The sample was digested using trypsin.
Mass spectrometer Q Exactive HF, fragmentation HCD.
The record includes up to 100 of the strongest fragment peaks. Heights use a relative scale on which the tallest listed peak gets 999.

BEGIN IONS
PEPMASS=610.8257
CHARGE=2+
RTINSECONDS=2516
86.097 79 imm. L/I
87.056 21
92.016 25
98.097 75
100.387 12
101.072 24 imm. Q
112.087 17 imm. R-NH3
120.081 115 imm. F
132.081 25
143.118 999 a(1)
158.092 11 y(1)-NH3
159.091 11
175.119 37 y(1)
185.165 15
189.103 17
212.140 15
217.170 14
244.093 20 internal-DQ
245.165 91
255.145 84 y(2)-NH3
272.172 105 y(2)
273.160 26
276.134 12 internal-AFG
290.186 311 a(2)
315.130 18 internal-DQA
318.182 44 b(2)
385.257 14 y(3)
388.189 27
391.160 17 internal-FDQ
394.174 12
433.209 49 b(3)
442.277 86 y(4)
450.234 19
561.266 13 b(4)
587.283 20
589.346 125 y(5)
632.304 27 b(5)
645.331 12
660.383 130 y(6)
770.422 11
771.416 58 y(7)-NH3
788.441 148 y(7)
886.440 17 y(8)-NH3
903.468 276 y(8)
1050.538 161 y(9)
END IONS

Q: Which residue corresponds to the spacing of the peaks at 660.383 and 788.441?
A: Gap: 128.058 | Match: glutamine (Q) | Residue mass: 128.059

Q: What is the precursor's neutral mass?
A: Result 1219.637 Da; calc: (m/z − 1.00728) × 2.

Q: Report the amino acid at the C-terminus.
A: Arginine (R)

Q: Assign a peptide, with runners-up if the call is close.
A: (+57.02)-LFDQAFGLPR (confidence 85%)

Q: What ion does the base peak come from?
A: The peak at m/z 143.118 is the ion a(1), which here means the first residue (L), charge 1+, minus CO.

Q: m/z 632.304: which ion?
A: Ion: b(5). m/z: 632.304. Corresponds to the first 5 residues (LFDQA), charge 1+.